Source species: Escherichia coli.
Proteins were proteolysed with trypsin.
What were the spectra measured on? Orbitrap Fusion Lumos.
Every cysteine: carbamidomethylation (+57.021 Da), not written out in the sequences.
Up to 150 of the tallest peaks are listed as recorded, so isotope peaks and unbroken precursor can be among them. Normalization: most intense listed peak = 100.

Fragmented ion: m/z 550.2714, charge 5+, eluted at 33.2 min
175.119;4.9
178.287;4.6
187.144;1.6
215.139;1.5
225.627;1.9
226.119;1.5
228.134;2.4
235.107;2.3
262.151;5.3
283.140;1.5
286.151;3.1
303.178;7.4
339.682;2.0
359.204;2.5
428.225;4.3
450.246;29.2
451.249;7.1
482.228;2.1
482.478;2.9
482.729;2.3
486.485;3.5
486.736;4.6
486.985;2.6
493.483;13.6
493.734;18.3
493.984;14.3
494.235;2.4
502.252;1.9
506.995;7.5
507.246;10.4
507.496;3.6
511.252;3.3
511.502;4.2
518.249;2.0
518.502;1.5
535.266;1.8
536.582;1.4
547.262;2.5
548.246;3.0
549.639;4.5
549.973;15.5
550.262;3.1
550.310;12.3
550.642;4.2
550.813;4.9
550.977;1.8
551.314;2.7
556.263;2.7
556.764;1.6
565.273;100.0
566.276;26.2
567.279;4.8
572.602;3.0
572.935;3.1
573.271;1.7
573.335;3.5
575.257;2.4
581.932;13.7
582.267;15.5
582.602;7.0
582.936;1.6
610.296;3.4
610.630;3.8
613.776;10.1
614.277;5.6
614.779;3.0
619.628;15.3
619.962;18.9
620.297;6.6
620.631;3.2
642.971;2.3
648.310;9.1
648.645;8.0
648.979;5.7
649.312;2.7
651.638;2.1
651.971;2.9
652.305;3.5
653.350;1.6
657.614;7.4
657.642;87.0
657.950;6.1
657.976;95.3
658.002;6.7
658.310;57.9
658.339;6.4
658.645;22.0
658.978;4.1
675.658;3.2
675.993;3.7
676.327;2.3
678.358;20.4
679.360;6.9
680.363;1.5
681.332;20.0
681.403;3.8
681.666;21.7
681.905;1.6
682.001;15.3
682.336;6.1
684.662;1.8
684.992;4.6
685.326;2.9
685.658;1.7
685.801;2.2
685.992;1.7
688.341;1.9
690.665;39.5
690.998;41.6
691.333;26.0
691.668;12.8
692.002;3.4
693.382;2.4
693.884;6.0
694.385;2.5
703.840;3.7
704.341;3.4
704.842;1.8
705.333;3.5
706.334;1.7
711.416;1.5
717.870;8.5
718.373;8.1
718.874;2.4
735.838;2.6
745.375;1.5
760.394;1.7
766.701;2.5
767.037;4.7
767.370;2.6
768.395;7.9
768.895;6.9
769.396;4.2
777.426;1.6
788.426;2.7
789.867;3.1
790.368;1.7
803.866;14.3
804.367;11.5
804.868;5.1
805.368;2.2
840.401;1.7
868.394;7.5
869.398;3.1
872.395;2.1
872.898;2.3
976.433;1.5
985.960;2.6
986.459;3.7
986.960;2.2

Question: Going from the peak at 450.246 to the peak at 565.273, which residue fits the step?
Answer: gap=115.027; residue=aspartate (D); residue mass=115.027

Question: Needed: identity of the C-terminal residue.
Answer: Arginine, i.e. R.

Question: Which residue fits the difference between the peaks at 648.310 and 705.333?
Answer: The distance between the peaks is 57.023, which fits the residue mass of glycine (G), 57.021.

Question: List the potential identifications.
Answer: VRGDYGGYKDDSGVHHLNVLDFQR
Estimated probability: 0.99

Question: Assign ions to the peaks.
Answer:
  175.119 y1 +R
  303.178 y2 +Q
  450.246 y3 +F
  225.627 y3++
  565.273 y4 +D
  283.140 y4++
  678.358 y5 +L
  339.682 y5++
  777.426 y6 +V
  428.225 b4
  648.310 b6 +YG
  705.333 b7 +G
  868.394 b8 +Y
  556.263 b10++ +KD
  613.776 b11++ +D
  685.801 b13++ +SG
  803.866 b15++ +VH
  872.395 b16++ +H
  581.932 b16+++
  619.628 b17+++ +L
  985.960 b18++ +N
  657.642 b18+++
  690.665 b19+++ +V
  766.701 b21+++ +LD
  286.151 y2-NH3
  547.262 y4-H2O
  548.246 y4-NH3
  760.394 y6-NH3
  840.401 a8
  228.134 internal-LN
  502.252 internal-HHLN
  451.249 y3 13C
  556.764 b10++ 13C
  566.276 y4 13C
  567.279 y4 13C2
  582.267 b16+++ 13C
  582.602 b16+++ 13C2
  582.936 b16+++ 13C3
  614.277 b11++ 13C
  614.779 b11++ 13C2
  619.962 b17+++ 13C
  620.297 b17+++ 13C2
  620.631 b17+++ 13C3
  649.312 b6 13C
  657.976 b18+++ 13C
  658.310 b18+++ 13C2
  658.645 b18+++ 13C3
  679.360 y5 13C
  680.363 y5 13C2
  690.998 b19+++ 13C
  691.333 b19+++ 13C2
  691.668 b19+++ 13C3
  706.334 b7 13C
  767.037 b21+++ 13C
  767.370 b21+++ 13C2
  804.367 b15++ 13C
  804.868 b15++ 13C2
  805.368 b15++ 13C3
  869.398 b8 13C
  872.898 b16++ 13C
  986.459 b18++ 13C
  986.960 b18++ 13C2